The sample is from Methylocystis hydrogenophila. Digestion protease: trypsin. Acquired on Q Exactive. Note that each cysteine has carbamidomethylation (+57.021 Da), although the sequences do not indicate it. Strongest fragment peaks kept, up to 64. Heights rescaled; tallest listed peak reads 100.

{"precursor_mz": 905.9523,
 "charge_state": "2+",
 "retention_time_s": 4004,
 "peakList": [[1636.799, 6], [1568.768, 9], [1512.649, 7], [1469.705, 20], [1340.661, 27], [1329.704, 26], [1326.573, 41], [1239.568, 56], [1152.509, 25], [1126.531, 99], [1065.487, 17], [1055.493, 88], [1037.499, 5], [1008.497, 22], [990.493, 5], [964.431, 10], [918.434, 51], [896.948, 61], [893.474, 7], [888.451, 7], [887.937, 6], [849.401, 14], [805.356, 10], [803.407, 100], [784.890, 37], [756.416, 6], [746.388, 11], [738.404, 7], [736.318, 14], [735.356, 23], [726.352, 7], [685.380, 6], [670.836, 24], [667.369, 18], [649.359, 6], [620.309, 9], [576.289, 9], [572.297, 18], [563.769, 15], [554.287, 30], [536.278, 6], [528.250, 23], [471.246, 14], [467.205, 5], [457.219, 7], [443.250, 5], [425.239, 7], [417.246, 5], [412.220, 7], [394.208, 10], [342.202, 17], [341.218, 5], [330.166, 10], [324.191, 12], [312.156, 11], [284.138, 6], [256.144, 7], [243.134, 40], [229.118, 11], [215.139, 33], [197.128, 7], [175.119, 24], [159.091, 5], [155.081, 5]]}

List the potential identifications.
EIVETIAHDGPMTLER
Estimated probability: 99%

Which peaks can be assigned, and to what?
155.081 -> internal GP, 175.119 -> y1, 215.139 -> a2, 229.118 -> internal VE, 243.134 -> b2, 312.156 -> internal VET-H2O, 324.191 -> b3-H2O, 330.166 -> internal VET, 342.202 -> b3, 417.246 -> y3, 443.250 -> a4, 471.246 -> b4, 528.250 -> y9++, 554.287 -> b5-H2O, 563.769 -> y10++, 572.297 -> b5, 620.309 -> y11++, 667.369 -> b6-H2O, 670.836 -> y12++, 685.380 -> b6, 726.352 -> y13-H2O++, 735.356 -> y13++, 738.404 -> b7-H2O, 746.388 -> y6, 756.416 -> b7, 784.890 -> y14++, 803.407 -> y7, 893.474 -> b8, 896.948 -> p-H2O++, 918.434 -> y8, 990.493 -> b9-H2O, 1008.497 -> b9, 1055.493 -> y9, 1126.531 -> y10, 1340.661 -> y12, 1469.705 -> y13, 1568.768 -> y14, 1636.799 -> b15
Further peaks fit a co-eluting peptide: GSGPWSSSTDLCGGTWR/2 at m/z 905.89, with 576.289 -> y5, 736.318 -> y6, 849.401 -> y7, 964.431 -> y8, 1152.509 -> y10, 1326.573 -> y12, 1512.649 -> y13